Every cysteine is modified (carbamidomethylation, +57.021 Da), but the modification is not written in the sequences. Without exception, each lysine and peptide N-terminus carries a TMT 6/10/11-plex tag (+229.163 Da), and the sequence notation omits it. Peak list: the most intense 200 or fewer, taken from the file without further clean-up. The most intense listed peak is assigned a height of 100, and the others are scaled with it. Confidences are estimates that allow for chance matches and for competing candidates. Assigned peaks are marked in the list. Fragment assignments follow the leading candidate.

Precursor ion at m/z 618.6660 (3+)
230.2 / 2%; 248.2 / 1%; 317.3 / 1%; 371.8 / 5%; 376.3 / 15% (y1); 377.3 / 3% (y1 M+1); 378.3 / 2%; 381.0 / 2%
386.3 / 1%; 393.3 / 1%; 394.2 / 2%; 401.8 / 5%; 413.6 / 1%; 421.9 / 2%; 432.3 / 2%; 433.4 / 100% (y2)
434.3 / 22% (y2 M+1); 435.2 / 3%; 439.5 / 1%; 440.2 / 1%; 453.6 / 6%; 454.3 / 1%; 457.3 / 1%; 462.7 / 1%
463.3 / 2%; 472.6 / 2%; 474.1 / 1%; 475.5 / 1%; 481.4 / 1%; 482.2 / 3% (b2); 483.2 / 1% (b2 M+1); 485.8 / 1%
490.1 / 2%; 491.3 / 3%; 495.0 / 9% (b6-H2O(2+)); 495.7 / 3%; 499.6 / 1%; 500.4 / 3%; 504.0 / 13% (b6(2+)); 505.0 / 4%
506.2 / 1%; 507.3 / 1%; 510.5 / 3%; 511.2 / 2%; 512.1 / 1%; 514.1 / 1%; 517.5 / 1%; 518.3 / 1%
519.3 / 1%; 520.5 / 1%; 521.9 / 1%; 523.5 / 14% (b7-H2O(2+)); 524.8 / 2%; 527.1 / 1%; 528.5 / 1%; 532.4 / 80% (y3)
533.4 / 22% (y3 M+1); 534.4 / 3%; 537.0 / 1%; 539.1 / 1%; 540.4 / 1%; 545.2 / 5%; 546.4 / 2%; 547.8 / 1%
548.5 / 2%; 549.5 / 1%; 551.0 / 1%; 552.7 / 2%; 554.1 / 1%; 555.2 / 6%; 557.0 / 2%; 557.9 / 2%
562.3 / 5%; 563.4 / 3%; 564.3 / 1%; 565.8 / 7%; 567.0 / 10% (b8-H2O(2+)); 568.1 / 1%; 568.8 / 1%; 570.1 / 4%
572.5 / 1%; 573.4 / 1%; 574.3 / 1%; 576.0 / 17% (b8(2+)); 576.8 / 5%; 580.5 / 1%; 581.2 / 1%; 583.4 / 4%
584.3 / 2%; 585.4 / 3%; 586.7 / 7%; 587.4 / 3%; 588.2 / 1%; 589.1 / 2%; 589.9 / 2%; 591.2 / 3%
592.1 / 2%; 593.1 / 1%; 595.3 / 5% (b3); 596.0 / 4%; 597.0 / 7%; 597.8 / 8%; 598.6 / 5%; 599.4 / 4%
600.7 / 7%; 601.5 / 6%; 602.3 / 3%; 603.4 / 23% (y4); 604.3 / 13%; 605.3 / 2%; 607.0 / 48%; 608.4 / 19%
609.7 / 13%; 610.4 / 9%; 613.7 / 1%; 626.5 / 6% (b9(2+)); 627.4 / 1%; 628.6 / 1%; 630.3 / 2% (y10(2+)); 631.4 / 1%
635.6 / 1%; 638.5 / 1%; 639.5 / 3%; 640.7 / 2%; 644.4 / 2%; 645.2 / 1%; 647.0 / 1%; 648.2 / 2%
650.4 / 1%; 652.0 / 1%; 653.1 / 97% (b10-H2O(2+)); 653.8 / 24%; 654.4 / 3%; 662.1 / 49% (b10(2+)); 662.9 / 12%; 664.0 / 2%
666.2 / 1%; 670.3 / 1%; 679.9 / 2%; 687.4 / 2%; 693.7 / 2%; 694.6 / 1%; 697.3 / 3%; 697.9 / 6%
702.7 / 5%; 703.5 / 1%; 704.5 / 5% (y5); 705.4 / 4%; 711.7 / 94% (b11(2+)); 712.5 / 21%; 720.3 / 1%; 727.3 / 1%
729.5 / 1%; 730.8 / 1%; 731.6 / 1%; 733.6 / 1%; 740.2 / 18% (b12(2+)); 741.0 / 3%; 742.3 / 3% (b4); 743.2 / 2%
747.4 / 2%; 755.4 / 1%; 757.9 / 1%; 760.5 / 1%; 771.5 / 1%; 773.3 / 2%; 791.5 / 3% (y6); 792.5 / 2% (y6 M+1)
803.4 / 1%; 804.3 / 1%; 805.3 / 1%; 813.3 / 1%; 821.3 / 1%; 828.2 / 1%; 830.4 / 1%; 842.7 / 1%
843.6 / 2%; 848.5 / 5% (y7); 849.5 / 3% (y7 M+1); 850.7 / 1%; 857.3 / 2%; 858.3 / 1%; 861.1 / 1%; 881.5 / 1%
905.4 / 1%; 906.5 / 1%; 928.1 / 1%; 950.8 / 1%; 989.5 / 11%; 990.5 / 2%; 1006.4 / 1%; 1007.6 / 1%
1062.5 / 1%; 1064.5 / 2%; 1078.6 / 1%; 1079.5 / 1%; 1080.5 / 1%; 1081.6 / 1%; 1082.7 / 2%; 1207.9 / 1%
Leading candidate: DHIM(ox)YTGSTAVGK (0.99)
Modifications: oxidation on M4 | Elemental formula: C75[13C]8H134N18[15N]2O25S | Theoretical neutral mass: 1852.9759 Da | Cleavages seen: 10 of 12 | Protein: Aldehyde dehydrogenase, dimeric NADP-preferring (Aldh3a1, P47739) | Location: 182-194 | Taxon: Mus musculus | Specificity: one end was not made by the enzyme

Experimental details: The origin of the sample is Mus musculus. Enzyme used for proteolysis: trypsin. Spectra from Orbitrap Fusion Lumos, fragmentation method CID. Fragments were measured at unit resolution, so match them within 0.5 m/z.